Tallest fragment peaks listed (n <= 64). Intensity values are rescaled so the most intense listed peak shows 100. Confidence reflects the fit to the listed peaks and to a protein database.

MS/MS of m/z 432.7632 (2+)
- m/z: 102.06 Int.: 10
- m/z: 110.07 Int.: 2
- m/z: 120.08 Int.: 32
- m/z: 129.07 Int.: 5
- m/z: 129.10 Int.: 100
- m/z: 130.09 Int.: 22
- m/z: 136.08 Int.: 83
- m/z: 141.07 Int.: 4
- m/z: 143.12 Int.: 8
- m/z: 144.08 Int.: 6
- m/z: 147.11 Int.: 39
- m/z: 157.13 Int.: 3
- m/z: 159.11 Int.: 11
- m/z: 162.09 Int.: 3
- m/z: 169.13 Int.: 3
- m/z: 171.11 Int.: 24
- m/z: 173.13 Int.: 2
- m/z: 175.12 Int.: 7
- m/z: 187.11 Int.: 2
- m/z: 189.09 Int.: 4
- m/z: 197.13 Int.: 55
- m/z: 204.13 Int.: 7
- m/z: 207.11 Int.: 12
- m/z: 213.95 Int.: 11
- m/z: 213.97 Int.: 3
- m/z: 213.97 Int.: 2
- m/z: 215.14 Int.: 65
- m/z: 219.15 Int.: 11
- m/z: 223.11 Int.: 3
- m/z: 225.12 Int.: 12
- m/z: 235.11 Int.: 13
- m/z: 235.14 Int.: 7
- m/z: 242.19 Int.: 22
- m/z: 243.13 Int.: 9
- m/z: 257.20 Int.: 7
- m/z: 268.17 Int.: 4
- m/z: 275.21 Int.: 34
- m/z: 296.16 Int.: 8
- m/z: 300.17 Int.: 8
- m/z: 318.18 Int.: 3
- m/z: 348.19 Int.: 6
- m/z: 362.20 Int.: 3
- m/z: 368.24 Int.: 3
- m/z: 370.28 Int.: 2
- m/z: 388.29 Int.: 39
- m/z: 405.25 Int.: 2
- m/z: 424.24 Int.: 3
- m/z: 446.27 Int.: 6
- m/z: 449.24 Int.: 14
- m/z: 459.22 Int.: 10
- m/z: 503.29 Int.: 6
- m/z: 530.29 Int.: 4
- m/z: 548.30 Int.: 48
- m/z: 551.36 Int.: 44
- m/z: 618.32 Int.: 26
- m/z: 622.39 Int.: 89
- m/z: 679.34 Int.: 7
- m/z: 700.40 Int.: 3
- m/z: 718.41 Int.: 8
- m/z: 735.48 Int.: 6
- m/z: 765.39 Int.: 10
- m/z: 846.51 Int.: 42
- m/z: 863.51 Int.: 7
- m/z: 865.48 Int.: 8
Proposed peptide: ELAYLKK
Probability correct: 0.99
Elemental formula: C41H69N9O11
Calculated monoisotopic mass: 863.5117 Da
Error: +0.2 ppm
Explained intensity: 61%
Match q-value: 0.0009
Residues whose order the peaks leave open: none
Peak identities: 102.06 (a1), 129.10 (y1-H2O), 130.09 (y1-NH3), 136.08 (immonium Y), 147.11 (y1), 207.11 (AY-CO internal), 215.14 (a2), 225.12 (b2-H2O), 235.11 (AY internal), 242.19 (LK internal), 243.13 (b2), 257.20 (y2-H2O), 275.21 (y2), 296.16 (b3-H2O), 348.19 (LAY internal), 368.24 (y6 2+), 370.28 (y3-H2O), 388.29 (y3), 405.25 (YLK internal), 459.22 (b4-H2O), 551.36 (y4), 622.39 (y5), 700.40 (b6-H2O), 718.41 (b6), 735.48 (y6)

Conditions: Organism of origin: Nicotiana benthamiana. Sample details: material: leaf; extract: streptavidin-enriched biotinylated proteins; treatment: biotin labelling; method: Q Exactive HF, top7; pooled peak list. Peptides were produced with trypsin as the protease. These are deconvoluted peaks, so an ion of higher charge, the precursor included, can appear at its 1+ m/z.